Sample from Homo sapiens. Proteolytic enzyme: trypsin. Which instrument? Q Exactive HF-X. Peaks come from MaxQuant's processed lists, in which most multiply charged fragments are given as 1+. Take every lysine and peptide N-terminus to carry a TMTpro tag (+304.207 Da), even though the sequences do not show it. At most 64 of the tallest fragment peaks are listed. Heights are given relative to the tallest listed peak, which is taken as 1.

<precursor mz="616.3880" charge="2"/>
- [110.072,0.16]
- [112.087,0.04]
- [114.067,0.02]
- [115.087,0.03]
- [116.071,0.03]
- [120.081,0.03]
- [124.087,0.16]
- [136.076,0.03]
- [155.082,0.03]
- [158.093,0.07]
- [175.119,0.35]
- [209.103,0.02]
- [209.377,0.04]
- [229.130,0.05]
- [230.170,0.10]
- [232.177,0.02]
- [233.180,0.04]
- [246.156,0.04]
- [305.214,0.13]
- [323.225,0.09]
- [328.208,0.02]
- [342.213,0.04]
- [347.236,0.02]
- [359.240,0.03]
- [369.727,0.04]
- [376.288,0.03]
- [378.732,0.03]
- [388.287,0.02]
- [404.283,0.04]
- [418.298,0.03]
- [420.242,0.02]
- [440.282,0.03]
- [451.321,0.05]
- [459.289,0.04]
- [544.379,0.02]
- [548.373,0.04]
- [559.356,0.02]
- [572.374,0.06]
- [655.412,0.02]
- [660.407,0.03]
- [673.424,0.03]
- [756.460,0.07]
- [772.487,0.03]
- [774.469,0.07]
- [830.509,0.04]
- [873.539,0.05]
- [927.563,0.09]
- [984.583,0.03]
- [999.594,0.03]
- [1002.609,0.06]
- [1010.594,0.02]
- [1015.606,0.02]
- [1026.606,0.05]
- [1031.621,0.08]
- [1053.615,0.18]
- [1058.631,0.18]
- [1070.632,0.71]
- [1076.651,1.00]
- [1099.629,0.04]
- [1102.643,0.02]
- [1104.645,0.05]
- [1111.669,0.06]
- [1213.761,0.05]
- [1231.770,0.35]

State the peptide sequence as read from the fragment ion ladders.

Precursor record: m/z 616.3880 | charge 2+ | neutral mass 1230.761 Da.

y ions: C-terminus first, starting mass water plus a proton (19.018):
y1 175.119: +156.101 = R
y2 246.156: +71.037 = A
y3 359.240: +113.084 = L/I
y5 559.356: +200.116 = perhaps L/I + S, or T + V (order unknown)
y6 660.407: +101.051 = T
y8 830.509: +170.102 = perhaps A + V, or G + L/I (order unknown)
The last y ion falls 401.26 short of MH+, which corresponds to P with the terminal +304.21

The b series goes from the N-terminus, and its starting value is a proton (1.007):
b2 459.289: +458.282 = perhaps G + P, after taking off the terminal +304.21 (order unknown)
b3 572.374: +113.085 = L/I
b4 673.424: +101.050 = T
b5 774.469: +101.045 = T
b6 873.539: +99.070 = V
(MH+ - H2O) less the final b ion: 340.22 = a stretch of undetermined residues

b 459.289 plus y 830.509 differs from the neutral mass plus two protons by 57.02 = G

The match is the peptide PGLTTVLAR. Its calculated mass is 1230.762 Da. The mass differences alone cannot distinguish L from I.

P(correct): 99%
Peak identities:
R-NH3 immonium	112.087
y1-NH3	158.093
y1	175.119
y2-NH3	229.130
y2	246.156
intact tag	305.214
y3-NH3	342.213
y3	359.240
y7-NH3(2+)	378.732
b2	459.289
a3	544.379
y5	559.356
b3	572.374
b4-H2O	655.412
y6	660.407
b4	673.424
b5-H2O	756.460
b5	774.469
y8	830.509
b6	873.539
precursor	1231.770